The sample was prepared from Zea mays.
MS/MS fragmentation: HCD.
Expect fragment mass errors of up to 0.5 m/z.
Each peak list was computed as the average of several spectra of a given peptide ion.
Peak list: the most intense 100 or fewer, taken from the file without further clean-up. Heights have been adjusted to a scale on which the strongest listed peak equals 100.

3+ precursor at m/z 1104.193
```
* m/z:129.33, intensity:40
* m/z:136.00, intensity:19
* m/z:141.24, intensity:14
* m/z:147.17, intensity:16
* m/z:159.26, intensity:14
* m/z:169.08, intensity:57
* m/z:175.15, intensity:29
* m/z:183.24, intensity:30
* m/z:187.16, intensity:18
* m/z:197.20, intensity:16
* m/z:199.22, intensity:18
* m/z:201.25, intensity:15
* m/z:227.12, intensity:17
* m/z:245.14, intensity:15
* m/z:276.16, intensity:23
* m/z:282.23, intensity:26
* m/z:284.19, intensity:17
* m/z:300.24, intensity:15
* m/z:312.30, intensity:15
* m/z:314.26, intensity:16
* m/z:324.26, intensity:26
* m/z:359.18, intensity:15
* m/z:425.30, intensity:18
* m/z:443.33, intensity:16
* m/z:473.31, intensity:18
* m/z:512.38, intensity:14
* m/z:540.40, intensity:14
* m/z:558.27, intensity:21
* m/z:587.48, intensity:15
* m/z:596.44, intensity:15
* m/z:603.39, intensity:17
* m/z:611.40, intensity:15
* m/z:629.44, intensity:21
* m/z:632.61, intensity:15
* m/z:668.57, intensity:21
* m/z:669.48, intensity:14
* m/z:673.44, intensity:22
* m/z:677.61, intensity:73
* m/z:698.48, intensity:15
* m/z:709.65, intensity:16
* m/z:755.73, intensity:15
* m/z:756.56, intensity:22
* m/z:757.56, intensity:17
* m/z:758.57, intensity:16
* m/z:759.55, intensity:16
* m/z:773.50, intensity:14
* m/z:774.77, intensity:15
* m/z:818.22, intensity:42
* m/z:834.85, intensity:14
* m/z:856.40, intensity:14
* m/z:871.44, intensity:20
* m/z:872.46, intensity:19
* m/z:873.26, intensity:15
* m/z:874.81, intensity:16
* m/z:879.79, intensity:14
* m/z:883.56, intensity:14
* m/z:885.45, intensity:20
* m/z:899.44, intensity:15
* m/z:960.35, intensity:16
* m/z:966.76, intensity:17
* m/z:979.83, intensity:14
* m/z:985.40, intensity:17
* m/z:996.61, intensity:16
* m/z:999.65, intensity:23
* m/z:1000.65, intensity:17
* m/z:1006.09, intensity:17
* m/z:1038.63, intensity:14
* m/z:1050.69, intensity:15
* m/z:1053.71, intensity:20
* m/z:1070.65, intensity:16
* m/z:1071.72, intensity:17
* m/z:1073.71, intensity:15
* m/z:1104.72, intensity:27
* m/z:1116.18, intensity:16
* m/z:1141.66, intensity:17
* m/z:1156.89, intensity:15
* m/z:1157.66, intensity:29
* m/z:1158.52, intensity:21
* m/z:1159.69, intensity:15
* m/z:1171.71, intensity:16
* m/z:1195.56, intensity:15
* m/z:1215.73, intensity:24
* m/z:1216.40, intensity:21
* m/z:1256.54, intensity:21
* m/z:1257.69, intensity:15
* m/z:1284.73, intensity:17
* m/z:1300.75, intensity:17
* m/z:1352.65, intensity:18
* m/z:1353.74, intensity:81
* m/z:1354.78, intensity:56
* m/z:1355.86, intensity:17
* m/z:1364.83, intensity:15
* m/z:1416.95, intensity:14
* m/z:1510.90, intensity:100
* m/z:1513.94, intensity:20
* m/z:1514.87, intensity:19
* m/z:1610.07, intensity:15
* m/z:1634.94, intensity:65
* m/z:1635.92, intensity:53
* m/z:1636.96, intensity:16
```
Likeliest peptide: VSLEEAM[+15.9949]NTDDMPLIPALPVSAQ[+0.9840]DAMEIHR (fair, 70%); or VSLEEAMN[+0.9840]TDDM[+15.9949]PLIPALPVSAQDAMEIHR (speculative, 15%); or VSLEEAM[+15.9949]N[+0.9840]TDDMPLIPALPVSAQDAMEIHR (speculative, 15%)
These differ only in where the modification sits.
Ions assigned under the best match: 175.15 y1 +R, 312.30 y2 +H, 425.30 y3 +I, 756.56 y6 +AME, 871.44 y7 +D, 1071.72 y9 +AQ[+0.9840], 818.22 y15 2+, 187.16 b2 +VS, 300.24 b3 +L, 558.27 b5 +EE, 629.44 b6 +A, 1352.65 b12, 169.08 b2-H2O, 282.23 b3-H2O, 159.26 a2, 611.40 b6-H2O or b11 2+